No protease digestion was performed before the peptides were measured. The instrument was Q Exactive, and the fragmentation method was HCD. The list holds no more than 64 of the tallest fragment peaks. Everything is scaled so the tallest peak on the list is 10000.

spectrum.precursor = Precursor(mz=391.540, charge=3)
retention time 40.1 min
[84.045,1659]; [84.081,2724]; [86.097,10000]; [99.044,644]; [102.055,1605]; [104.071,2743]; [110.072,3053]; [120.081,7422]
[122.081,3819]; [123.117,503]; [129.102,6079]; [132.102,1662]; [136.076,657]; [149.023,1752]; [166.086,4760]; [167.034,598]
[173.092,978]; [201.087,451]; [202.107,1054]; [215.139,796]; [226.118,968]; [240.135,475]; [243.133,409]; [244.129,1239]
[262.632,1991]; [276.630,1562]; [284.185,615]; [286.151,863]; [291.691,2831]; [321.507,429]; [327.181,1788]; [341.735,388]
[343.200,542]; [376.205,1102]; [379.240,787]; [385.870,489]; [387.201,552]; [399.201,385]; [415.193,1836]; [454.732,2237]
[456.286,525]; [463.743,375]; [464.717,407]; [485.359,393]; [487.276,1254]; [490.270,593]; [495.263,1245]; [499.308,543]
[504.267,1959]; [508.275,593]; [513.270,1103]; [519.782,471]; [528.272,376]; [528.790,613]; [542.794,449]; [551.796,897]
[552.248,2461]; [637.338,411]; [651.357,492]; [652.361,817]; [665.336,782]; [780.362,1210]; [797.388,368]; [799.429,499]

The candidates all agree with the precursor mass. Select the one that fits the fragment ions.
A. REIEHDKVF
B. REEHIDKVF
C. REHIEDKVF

B
b and y ion matches: 8 for A, 10 for B and 7 for C.

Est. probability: 0.99
Fragment assignments:
m/z 86.097: immonium L/I
m/z 120.081: immonium F
m/z 166.086: y_1
m/z 110.072: immonium H
m/z 84.081: immonium K-NH3
m/z 552.248: b_4
m/z 454.732: b_7 2+
m/z 504.267: b_8 2+
m/z 415.193: b_3
m/z 84.045: immonium E-H2O
m/z 102.055: immonium E
m/z 276.630: b_4 2+
m/z 495.263: b_8-H2O 2+
m/z 244.129: internal-DK
m/z 780.362: b_6
m/z 286.151: b_2
m/z 665.336: b_5
m/z 490.270: y_4-H2O
m/z 508.275: y_4
m/z 387.201: a_3
m/z 343.200: internal-DKV
m/z 637.338: a_5